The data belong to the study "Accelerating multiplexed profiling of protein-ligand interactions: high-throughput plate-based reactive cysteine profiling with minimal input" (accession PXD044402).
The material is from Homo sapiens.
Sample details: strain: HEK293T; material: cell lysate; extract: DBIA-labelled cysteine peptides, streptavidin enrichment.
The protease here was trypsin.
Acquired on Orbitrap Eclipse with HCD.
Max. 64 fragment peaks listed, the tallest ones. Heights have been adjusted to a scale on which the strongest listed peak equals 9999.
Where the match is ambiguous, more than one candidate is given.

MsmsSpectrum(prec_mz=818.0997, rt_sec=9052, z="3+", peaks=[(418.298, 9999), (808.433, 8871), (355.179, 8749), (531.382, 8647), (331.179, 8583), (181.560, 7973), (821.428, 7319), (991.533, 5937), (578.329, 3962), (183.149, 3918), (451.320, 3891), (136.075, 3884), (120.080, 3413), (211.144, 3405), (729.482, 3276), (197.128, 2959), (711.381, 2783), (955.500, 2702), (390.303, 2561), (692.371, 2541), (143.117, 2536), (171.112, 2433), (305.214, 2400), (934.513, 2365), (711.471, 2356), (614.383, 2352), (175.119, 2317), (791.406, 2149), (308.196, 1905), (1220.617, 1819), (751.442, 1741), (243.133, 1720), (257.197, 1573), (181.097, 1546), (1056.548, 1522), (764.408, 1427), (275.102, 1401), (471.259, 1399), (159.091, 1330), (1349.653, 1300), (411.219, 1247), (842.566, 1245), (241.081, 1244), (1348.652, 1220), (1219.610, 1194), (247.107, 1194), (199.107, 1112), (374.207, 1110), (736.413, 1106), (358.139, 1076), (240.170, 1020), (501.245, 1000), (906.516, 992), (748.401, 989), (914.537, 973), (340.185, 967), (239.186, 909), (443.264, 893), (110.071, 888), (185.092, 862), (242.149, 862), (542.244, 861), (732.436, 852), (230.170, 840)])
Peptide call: [+304.2071]-IC[+57.0215]WGLGIEYTFPPLYYR (99%)
PTMs: a TMTpro tag on the N-terminus and carbamidomethylation on C2
Elemental formula: C113[13C]7H171N23[15N]2O28S
Monoisotopic mass: 2451.2622 Da
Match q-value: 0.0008
Organism: Homo sapiens
Explained peaks: F immonium 120.08 | Y immonium 136.08 | internal-GL-CO 143.12 | W immonium 159.09 | internal-GL 171.11 | y1 175.12 | internal-PL-CO 183.15 | internal-PL 211.14 | internal-IE 243.13 | tag ion 305.21 | internal-PPL 308.20 | internal-PLY 374.21 | a1 390.30 | b1 418.30 | internal-PPLY 471.26 | y3 501.25 | b2 578.33 | y5 711.38 | a3 736.41 | b3 764.41 | y6-NH3 791.41 | y6 808.43 | b4 821.43 | a5 906.52 | b5 934.51 | y7 955.50 | b6 991.53 | y8 1056.55 | y9 1219.61 | y10 1348.65 | y10 iso1 1349.65